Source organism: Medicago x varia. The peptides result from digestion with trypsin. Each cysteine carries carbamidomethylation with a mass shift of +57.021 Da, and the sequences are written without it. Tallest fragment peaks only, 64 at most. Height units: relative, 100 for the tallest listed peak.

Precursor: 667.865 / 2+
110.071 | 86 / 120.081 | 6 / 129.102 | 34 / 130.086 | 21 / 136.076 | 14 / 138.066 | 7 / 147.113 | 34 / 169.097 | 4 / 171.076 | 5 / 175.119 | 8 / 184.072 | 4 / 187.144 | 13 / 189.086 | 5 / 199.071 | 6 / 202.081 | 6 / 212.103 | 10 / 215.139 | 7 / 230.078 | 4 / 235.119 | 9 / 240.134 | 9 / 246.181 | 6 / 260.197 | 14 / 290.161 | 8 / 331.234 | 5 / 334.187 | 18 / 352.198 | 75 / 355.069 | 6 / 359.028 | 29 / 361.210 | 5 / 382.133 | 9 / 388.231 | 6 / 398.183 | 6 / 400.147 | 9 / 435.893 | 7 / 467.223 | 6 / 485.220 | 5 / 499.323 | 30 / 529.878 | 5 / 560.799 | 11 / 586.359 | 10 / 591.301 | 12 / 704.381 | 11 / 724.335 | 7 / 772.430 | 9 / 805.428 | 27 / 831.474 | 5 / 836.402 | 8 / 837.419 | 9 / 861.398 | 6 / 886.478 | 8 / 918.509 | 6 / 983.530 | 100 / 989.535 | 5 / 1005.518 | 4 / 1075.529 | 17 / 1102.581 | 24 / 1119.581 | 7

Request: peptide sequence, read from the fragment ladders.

Converting the precursor at m/z 667.865 (2+) to neutral mass gives 1333.715 Da.

The y ladder begins at 19.018 (water plus a proton) and is read from the C-terminus:
y1 147.113: +128.095 = K
y2 260.197: +113.084 = L/I
y3 331.234: +71.037 = A
y5 499.323: +168.089 = possibly A + P (order not shown)
y6 586.359: +87.036 = S
y7 772.430: +186.071 = W
y8 886.478: +114.048 = N
y9 983.530: +97.052 = P
From the end of the y ladder to the whole peptide (MH+): 351.19 = a stretch that the mass alone does not identify

Here is the b series, read from the N-terminus and starting from a proton (1.007):
b2 215.139: +214.132 = possibly L/I + T (order not shown)
b3 352.198: +137.059 = H
b? 836.402: +484.204 = a stretch that the mass alone does not identify
b? 1075.529: +239.127 = a stretch that the mass alone does not identify
From the final b ion to the full peptide (MH+, water subtracted): 241.18 = possibly K + L/I (order not shown)

The steps fix [214.132 Da]HPNWS[168.089 Da]ALK, where a mass stands for residues that they leave open. Mass does not tell L from I, so L stands for either.

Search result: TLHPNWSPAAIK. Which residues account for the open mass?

TL weighs 214.132, for the gap of 214.132.
PA weighs 168.090, for the gap of 168.089.
Its calculated mass is 1333.714 Da, and the precursor gives 1333.715.

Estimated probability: 99%
Annotated peaks:
147.113: y1
260.197: y2
331.234: y3
499.323: y5
586.359: y6
772.430: y7
886.478: y8
983.530: y9
560.799: y10++
215.139: b2
352.198: b3
836.402: b7
1075.529: b10
129.102: y1-H2O
130.086: y1-NH3
1102.581: y10-H2O
334.187: b3-H2O
187.144: a2
169.097: int(PA)
212.103: int(PN)
235.119: int(HP)
240.134: int(PAA)
398.183: int(PNW)
110.071: H immonium